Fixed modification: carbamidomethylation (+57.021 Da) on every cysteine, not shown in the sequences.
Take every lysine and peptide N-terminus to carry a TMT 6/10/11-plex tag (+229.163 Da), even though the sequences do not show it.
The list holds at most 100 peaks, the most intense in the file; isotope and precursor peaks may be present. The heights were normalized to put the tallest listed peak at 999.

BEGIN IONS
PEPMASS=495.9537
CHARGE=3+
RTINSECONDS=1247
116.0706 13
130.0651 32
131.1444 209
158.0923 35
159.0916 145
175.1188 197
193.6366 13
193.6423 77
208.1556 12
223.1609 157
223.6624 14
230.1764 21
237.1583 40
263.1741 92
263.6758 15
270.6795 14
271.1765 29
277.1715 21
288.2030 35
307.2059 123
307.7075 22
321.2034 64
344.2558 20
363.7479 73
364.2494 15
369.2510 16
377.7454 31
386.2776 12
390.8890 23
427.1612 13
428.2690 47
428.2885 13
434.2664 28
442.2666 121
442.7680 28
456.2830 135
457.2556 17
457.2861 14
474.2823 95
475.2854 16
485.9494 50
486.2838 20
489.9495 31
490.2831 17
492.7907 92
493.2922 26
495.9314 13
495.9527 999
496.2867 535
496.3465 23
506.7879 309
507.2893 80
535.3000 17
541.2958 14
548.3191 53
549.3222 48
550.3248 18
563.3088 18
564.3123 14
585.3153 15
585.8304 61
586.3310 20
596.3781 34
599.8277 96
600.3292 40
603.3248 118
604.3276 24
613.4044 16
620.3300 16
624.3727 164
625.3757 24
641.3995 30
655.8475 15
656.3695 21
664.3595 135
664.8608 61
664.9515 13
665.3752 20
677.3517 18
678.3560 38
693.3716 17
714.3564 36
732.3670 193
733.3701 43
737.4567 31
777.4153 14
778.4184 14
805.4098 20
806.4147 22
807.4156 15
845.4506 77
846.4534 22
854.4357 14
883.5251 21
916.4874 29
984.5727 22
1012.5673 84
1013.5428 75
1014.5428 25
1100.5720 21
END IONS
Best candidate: RSPAIEEWLR
Confidence: 99%
Modifications: only the fixed ones; Elemental formula: C64[13C]4H109N18[15N]O18; Monoisotopic mass: 1484.8303 Da; Precursor mass error: +6.1 ppm; Organism: Escherichia coli; Measured neutral mass: 1484.839 Da
Assigned peaks: tag reporter = 131.1444, y1-NH3 = 158.0923, immonium W = 159.0916, y1 = 175.1188, b1(2+) = 193.6366, b2(2+) = 237.1583, y2-NH3 = 271.1765, b3-NH3(2+) = 277.1715, y2 = 288.2030, b4(2+) = 321.2034, b5(2+) = 377.7454, b1 = 386.2776, b6(2+) = 442.2666, b6(2+) M+1 = 442.7680, b2-NH3 = 456.2830, y3-NH3 = 457.2556, b2-NH3 M+1 = 457.2861, y3 = 474.2823, y3 M+1 = 475.2854, precursor-H2O(3+) = 489.9495, precursor-H2O(3+) M+1 = 490.2831, precursor(3+) = 495.9527, precursor(3+) M+1 = 496.2867, b7(2+) = 506.7879, b7(2+) M+1 = 507.2893, y4-H2O = 585.3153, b8(2+) = 599.8277, b8(2+) M+1 = 600.3292, y4 = 603.3248, y4 M+1 = 604.3276, a4 = 613.4044, b4-NH3 = 624.3727, b4-NH3 M+1 = 625.3757, b4 = 641.3995, b9(2+) = 656.3695, y5-H2O = 714.3564, y5 = 732.3670, y5 M+1 = 733.3701, b5-NH3 = 737.4567, y6 = 845.4506, y6 M+1 = 846.4534, b6 = 883.5251, y7 = 916.4874, a7 = 984.5727, b7 = 1012.5673, y8 = 1013.5428, y8 M+1 = 1014.5428, y9 = 1100.5720

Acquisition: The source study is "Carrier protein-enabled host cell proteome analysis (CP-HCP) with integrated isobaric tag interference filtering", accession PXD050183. The sample was prepared from Escherichia coli. Recorded for this sample: strain: DH5-alpha; material: cell lysate digest; medium: LB broth. Protease for the digest: trypsin. Fragment spectra were generated by HCD and measured on Orbitrap Fusion.